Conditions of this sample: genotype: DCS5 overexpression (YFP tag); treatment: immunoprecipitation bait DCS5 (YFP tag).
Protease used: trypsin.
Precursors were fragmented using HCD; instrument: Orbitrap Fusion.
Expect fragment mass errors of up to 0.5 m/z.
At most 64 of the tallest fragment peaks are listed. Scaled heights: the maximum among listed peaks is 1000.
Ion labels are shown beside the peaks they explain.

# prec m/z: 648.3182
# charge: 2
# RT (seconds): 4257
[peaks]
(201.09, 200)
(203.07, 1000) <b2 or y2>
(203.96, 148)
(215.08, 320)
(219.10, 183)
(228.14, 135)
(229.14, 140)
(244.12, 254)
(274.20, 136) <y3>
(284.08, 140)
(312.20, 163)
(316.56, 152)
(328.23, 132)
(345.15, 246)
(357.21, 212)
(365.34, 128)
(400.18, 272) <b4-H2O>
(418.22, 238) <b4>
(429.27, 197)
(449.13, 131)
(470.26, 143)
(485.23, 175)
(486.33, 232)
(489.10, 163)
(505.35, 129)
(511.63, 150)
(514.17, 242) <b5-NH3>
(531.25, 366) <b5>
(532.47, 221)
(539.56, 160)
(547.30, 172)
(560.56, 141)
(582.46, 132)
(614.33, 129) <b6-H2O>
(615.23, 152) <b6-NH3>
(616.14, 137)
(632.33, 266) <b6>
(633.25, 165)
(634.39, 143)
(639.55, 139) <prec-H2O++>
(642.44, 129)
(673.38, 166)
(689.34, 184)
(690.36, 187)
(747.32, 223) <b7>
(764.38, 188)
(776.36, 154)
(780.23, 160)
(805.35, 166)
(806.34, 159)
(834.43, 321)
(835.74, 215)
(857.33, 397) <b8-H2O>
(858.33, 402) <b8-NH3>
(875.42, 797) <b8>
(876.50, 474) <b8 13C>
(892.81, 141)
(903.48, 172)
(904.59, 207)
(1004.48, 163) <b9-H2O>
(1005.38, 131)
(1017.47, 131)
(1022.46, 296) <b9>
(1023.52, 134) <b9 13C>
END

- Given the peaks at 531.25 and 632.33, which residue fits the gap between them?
  Between the peaks lies a gap of 101.08, matching threonine (T), for which the residue mass is 101.05.

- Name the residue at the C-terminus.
  Residue: leucine or isoleucine (L/I).

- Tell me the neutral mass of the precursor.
  1294.622 Da, obtained as 2 × (m/z − 1.00728).

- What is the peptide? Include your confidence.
  MATNLTDQFAAL (confidence 99%)

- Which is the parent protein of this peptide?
  Puromycin-sensitive aminopeptidase (MPA1, Q8H0S9), residues 719 to 730; it is shared, with other genes numbering 5.

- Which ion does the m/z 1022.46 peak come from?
  The signal at m/z 1022.46 corresponds to b9, namely the first 9 residues (MATNLTDQF), charge 1+.